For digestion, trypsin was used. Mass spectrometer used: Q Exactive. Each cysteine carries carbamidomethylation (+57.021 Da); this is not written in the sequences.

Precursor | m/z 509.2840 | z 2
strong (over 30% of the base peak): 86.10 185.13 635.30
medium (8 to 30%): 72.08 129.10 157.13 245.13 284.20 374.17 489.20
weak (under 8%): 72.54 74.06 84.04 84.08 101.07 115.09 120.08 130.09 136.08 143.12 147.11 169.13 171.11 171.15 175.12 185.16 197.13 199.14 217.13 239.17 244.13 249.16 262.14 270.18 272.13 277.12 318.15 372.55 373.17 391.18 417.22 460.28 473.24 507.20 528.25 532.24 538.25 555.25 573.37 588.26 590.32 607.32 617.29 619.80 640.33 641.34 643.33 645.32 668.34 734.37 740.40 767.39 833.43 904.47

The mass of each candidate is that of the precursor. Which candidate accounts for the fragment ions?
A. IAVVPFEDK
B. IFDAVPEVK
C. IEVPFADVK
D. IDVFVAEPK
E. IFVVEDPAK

It's A: IAVVPFEDK. The number of matched b and y ions is 11 for A, 2 for B, 2 for C, 2 for D and 2 for E.

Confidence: confident
Peak identities:
72.08  immonium V
84.04  immonium E-H2O
84.08  immonium K-NH3
86.10  immonium L/I
120.08  immonium F
129.10  y1-H2O
130.09  y1-NH3
143.12  int(AV-CO)
147.11  y1
157.13  a2
169.13  int(VP-CO)
171.11  int(AV)
171.15  int(VV-CO)
185.13  b2
197.13  int(VP)
199.14  int(VV)
217.13  int(PF-CO)
244.13  y2-H2O
245.13  int(PF)
262.14  y2
270.18  int(AVV)
277.12  int(FE)
284.20  b3
318.15  y5^2
373.17  y3-H2O
374.17  int(PFE)
391.18  y3
417.22  y7^2
473.24  int(VPFE)
489.20  int(PFED)
538.25  y4
617.29  y5-H2O
635.30  y5
734.37  y6
904.47  y8